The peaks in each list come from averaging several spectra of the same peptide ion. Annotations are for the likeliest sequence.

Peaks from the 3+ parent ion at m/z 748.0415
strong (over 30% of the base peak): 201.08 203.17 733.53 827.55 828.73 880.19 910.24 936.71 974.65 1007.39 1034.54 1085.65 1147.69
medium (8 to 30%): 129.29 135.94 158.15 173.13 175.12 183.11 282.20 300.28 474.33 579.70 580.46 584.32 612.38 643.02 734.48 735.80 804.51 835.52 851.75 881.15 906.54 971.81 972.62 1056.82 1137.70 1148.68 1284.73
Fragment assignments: 175.12 (y1); 474.33 (y4); 835.52 (y7); 906.54 (y8); 1034.54 (y9); 1147.69 (y10); 1284.73 (y11); 643.02 (y11++); 735.80 (y13++); 851.75 (y16++); 880.19 (y17++); 936.71 (y18++); 971.81 (y19++); 201.08 (b2); 300.28 (b3); 827.55 (b17++); 158.15 (y1-NH3); 183.11 (b2-H2O); 282.20 (b3-H2O); 173.13 (a2 or y3++); 1148.68 (y10 iso1)
Shortlist:
* EAVALGGSSDAHIQAFVDEVAR - 0.99
Modified residues: none; Calculated monoisotopic mass: 2241.1026 Da

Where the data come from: Species of origin: Zea mays. Fragmentation used: HCD. Fragment m/z values are accurate only to about 0.5.